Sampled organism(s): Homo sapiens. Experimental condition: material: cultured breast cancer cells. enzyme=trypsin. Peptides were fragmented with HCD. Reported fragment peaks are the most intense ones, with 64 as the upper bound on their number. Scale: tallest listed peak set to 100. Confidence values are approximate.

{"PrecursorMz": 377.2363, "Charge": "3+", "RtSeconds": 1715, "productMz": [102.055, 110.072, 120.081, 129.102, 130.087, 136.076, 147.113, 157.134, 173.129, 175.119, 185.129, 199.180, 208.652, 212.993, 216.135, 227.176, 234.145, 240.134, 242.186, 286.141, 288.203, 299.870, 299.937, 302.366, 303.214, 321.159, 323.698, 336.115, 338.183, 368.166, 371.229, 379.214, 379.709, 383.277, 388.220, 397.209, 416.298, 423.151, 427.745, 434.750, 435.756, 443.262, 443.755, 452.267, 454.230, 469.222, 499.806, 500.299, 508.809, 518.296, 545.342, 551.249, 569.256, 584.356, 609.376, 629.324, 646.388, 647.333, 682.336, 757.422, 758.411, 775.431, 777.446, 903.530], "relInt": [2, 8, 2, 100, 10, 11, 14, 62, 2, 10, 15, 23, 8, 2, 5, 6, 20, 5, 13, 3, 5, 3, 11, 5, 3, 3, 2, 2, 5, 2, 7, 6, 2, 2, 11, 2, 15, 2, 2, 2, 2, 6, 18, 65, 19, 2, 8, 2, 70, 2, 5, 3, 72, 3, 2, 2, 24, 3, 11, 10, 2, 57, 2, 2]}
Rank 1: ILKETELRK (99%)
PTMs: none
Mass error: +0.4 ppm
Protein match: Receptor tyrosine-protein kinase erbB-2 (ERBB2, P04626)
Measured neutral mass: 1128.687 Da
Order not fixed by the main ion series: none
Marked peaks:
y1-H2O: 129.10
y8(2+): 508.81
y7(2+): 452.27
y6: 775.43
y5: 646.39
a2: 199.18
b4-NH3(2+): 234.15
y7-NH3(2+): 443.76
y3: 416.30
y1: 147.11
internal-LK: 242.19
y6(2+): 388.22
y1-NH3: 130.09
y6-H2O: 757.42
y8-H2O(2+): 499.81
y3(2+): 208.65
parent-H2O(3+): 371.23
y7-H2O(2+): 443.26
y6-H2O(2+): 379.21
b2: 227.18
y4: 545.34
y2: 303.21
E immonium: 102.06
y6-NH3: 758.41
y5(2+): 323.70
y8-NH3(2+): 500.30
y7: 903.53
y6-NH3(2+): 379.71